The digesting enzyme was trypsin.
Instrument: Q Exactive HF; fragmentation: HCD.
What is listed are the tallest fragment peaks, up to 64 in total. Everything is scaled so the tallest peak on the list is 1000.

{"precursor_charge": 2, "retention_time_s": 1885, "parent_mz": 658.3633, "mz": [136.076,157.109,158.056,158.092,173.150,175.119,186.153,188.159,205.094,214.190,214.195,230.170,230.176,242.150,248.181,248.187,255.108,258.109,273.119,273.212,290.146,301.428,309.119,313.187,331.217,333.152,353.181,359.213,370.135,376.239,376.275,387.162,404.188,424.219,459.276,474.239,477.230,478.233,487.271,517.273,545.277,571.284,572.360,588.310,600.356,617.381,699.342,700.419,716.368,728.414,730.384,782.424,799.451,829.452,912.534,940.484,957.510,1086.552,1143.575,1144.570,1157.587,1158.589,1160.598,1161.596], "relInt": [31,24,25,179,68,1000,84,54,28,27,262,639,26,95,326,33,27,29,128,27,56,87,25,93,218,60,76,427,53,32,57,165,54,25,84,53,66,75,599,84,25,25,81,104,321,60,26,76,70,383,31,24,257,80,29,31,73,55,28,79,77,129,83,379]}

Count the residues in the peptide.
The peptide is 9 residues long.

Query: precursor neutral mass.
1314.712 Da, from (m/z − 1.00728) × 2.

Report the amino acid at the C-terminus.
Arginine (R)

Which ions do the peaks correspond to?
157.109: y1-H2O | 158.092: y1-NH3 | 175.119: y1 | 230.170: tag ion | 242.150: internal-QL | 273.119: y2-NH3 | 290.146: y2 | 313.187: internal-LQA | 331.217: a1 | 359.213: b1 | 387.162: y3-NH3 | 404.188: y3 | 459.276: a2 | 487.271: b2 | 517.273: y4 | 571.284: y5-NH3 | 572.360: a3 | 588.310: y5 | 600.356: b3 | 699.342: y6-NH3 | 700.419: a4 | 716.368: y6 | 728.414: b4 | 782.424: b5-NH3 | 799.451: b5 | 829.452: y7 | 912.534: b6 | 940.484: y8-NH3 | 957.510: y8

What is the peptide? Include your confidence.
[TMT6plex]-EQLQALNDR, high, 99%

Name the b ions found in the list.
b1, b2, b3, b4, b5 and b6.

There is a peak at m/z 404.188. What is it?
m/z 404.188 is labelled y3, which refers to the last 3 residues (NDR), charge 1+.